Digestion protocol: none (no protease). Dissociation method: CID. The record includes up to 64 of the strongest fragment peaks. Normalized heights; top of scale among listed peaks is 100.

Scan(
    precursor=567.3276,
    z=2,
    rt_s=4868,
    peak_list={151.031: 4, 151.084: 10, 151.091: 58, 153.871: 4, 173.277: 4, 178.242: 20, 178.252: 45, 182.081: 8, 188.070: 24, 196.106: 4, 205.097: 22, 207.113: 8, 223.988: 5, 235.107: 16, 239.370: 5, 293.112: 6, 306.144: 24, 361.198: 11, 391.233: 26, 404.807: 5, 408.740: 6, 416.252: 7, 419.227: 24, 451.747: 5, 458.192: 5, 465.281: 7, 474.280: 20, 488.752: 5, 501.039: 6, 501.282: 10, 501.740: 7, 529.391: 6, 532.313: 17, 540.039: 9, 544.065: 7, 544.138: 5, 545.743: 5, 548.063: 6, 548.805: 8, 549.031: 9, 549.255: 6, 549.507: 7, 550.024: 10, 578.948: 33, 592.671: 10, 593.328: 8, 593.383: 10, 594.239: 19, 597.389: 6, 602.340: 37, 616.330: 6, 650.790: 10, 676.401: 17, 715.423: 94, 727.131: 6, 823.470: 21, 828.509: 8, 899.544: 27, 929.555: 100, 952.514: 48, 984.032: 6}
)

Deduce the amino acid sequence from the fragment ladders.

With m/z 567.3276 and charge 2+, the precursor has a neutral mass of 1132.641 Da.

y ladder as read from the C-terminus, with water plus a proton (19.018) as the base:
y1 205.097: +186.079 = W
y2 361.198: +156.101 = R
y3 474.280: +113.082 = L/I
y4 602.340: +128.060 = Q
y5 715.423: +113.083 = L/I
y6 828.509: +113.086 = L/I
y7 899.544: +71.035 = A
From: last y ion; to: whole peptide (MH+); difference: 234.10 = perhaps A + Y, or F + S, or H + P (order unknown)

We read the b series from the N-terminus, starting from a proton (1.007):
b2 235.107: +234.100 = perhaps A + Y, or F + S, or H + P (order unknown)
b3 306.144: +71.037 = A
b4 419.227: +113.083 = L/I
b5 532.313: +113.086 = L/I
b? 929.555: +397.242 = unidentified residues
Delta (MH+ - H2O - last b): 186.08 = W

These steps get as far as [gap 234.100]ALLQLRW, leaving the gaps open. Each L may be isoleucine.

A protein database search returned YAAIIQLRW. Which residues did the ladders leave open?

Gap 234.100 -> YA (234.100)
Total: 1132.639 Da calculated, 1132.641 Da from the precursor.

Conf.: 99%
Annotation:
205.097: y1
361.198: y2
474.280: y3
602.340: y4
715.423: y5
828.509: y6
899.544: y7
235.107: b2
306.144: b3
419.227: b4
532.313: b5
929.555: b8
465.281: b8²⁺
207.113: a2
391.233: a4
Another precursor seems to contribute: KSLSFLFEY (2+), giving y1 182.081, b4 416.252, y3 458.192, b6 676.401, b7 823.470, b8 952.514